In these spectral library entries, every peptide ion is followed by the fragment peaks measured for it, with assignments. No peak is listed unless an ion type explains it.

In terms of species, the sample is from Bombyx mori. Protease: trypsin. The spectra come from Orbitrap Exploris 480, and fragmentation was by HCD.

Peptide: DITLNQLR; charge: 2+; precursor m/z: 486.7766
Mz 175.119 Int 34 y1
Mz 201.124 Int 100 a2
Mz 229.118 Int 16 b2
Mz 312.158 Int 9 b3-H2O
Mz 530.308 Int 35 y4
Mz 643.395 Int 19 y5
Mz 744.439 Int 70 y6
Confidence in the match: secure

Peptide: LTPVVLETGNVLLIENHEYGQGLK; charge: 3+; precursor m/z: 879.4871
Mz 185.166 Int 10 int VL-CO
Mz 187.145 Int 18 a2
Mz 197.129 Int 100 b2-H2O
Mz 213.161 Int 9 int VL
Mz 215.140 Int 15 b2
Mz 227.176 Int 5 int LL
Mz 243.135 Int 7 int LE
Mz 271.141 Int 5 int GNV
Mz 273.120 Int 8 int TGN
Mz 294.182 Int 13 b3-H2O
Mz 296.198 Int 58 int PVV
Mz 298.176 Int 6 int TPV
Mz 317.220 Int 10 y3
Mz 372.189 Int 7 int TGNV
Mz 409.282 Int 12 int PVVL
Mz 411.262 Int 6 b4
Mz 485.277 Int 5 y5-NH3
Mz 502.304 Int 11 y5
Mz 510.331 Int 8 b5
Mz 538.327 Int 8 int PVVLE
Mz 644.318 Int 4 y11 2+
Mz 665.366 Int 15 y6
Mz 700.865 Int 4 y12 2+
Mz 757.406 Int 7 y13 2+
Mz 794.409 Int 11 y7
Mz 892.477 Int 12 y16 2+
Mz 931.466 Int 12 y8
Mz 942.999 Int 16 y17 2+
Mz 998.514 Int 4 y18-H2O 2+
Mz 999.011 Int 8 y18-NH3 2+
Mz 1007.523 Int 16 y18 2+
Mz 1045.509 Int 17 y9
Mz 1055.554 Int 6 y19-NH3 2+
Mz 1064.068 Int 20 y19 2+
Mz 1105.089 Int 5 y20-NH3 2+
Mz 1113.599 Int 18 y20 2+
Mz 1157.535 Int 6 y10-NH3
Mz 1174.554 Int 38 y10
Mz 1287.639 Int 38 y11
Mz 1383.702 Int 6 y12-NH3
Mz 1400.725 Int 35 y12
Mz 1513.805 Int 30 y13
Mz 1612.880 Int 5 y14
Mz 1783.946 Int 5 y16
Confidence in the match: secure

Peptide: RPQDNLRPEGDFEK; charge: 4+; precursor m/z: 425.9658
Mz 191.613 Int 7 b3 2+
Mz 199.108 Int 5 int PE-CO
Mz 227.101 Int 5 int PE
Mz 236.151 Int 6 b2-H2O
Mz 237.133 Int 4 b2-NH3
Mz 254.162 Int 100 b2
Mz 258.145 Int 15 y2-H2O
Mz 276.156 Int 9 y2
Mz 298.141 Int 6 y5 2+
Mz 382.222 Int 9 b3
Mz 399.151 Int 5 int PEGD
Mz 423.225 Int 14 y3
Mz 489.238 Int 10 y8 2+
Mz 497.250 Int 10 b4
Mz 545.781 Int 11 y9 2+
Mz 595.271 Int 9 y5
Mz 602.804 Int 6 y10 2+
Mz 611.290 Int 6 b5
Mz 821.374 Int 6 y7
Confidence in the match: secure

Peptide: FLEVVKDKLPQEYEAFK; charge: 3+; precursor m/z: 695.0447
Mz 173.093 Int 19 int EA-CO
Mz 183.113 Int 10 y3 2+
Mz 201.087 Int 15 int EA
Mz 201.124 Int 17 int EV-CO
Mz 215.139 Int 9 int LE-CO
Mz 226.120 Int 16 int PQ
Mz 228.170 Int 8 int VK
Mz 229.119 Int 12 int EV
Mz 233.166 Int 100 a2
Mz 243.135 Int 15 int LE
Mz 244.131 Int 8 int KD
Mz 261.160 Int 49 b2
Mz 294.182 Int 24 y2
Mz 365.218 Int 13 y3
Mz 390.204 Int 32 b3
Mz 485.313 Int 14 int KDKL
Mz 489.272 Int 11 b4
Mz 506.245 Int 39 y8 2+
Mz 657.328 Int 13 y5
Mz 748.398 Int 19 y12 2+
Mz 786.368 Int 17 y6
Mz 797.931 Int 18 y13 2+
Mz 847.472 Int 12 y14 2+
Mz 902.984 Int 9 y15-H2O 2+
Mz 903.473 Int 8 y15-NH3 2+
Mz 911.988 Int 26 y15 2+
Mz 914.426 Int 12 y7
Mz 959.558 Int 8 b8
Mz 1011.482 Int 83 y8
Mz 1072.651 Int 10 b9
Mz 1124.569 Int 15 y9
Mz 1252.657 Int 8 y10
Mz 1367.688 Int 13 y11
Confidence in the match: secure

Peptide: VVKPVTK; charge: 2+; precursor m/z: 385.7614
Mz 84.081 Int 54 Imm-K-NH3
Mz 101.108 Int 4 Imm-K
Mz 129.103 Int 100 y1-H2O
Mz 130.087 Int 21 y1-NH3
Mz 147.113 Int 35 y1
Mz 169.134 Int 5 int PV-CO
Mz 171.150 Int 80 a2
Mz 197.129 Int 8 int PV
Mz 199.144 Int 15 b2
Mz 228.172 Int 7 int VK
Mz 230.150 Int 6 y2-H2O
Mz 248.161 Int 21 y2
Mz 278.180 Int 5 y5-NH3 2+
Mz 286.693 Int 8 y5 2+
Mz 298.179 Int 9 int PVT
Mz 325.226 Int 9 int VKP
Mz 336.228 Int 8 y6 2+
Mz 347.231 Int 5 y3
Mz 426.273 Int 13 y4-H2O
Mz 444.283 Int 74 y4
Mz 554.366 Int 14 y5-H2O
Mz 572.378 Int 65 y5
Mz 671.447 Int 24 y6
Confidence in the match: secure

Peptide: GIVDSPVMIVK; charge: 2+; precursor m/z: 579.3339
Mz 129.102 Int 36 y1-H2O
Mz 130.087 Int 6 y1-NH3
Mz 143.118 Int 100 a2
Mz 147.114 Int 13 y1
Mz 169.134 Int 4 int PV-CO
Mz 171.113 Int 39 b2
Mz 187.108 Int 10 int VD-CO
Mz 197.129 Int 9 int PV
Mz 215.104 Int 9 int VD
Mz 245.132 Int 4 int MI
Mz 246.182 Int 9 y2
Mz 270.183 Int 6 b3
Mz 284.163 Int 4 int SPV
Mz 302.136 Int 3 int VDS
Mz 328.169 Int 11 int PVM
Mz 343.720 Int 4 y6 2+
Mz 359.267 Int 7 y3
Mz 399.187 Int 12 int VDSP
Mz 415.201 Int 6 int SPVM
Mz 441.253 Int 9 int PVMI
Mz 490.306 Int 9 y4
Mz 540.325 Int 3 int PVMIV
Mz 589.381 Int 4 y5
Mz 686.432 Int 19 y6
Mz 773.461 Int 24 y7
Mz 870.484 Int 3 y8-H2O
Mz 888.488 Int 34 y8
Mz 987.557 Int 21 y9
Confidence in the match: secure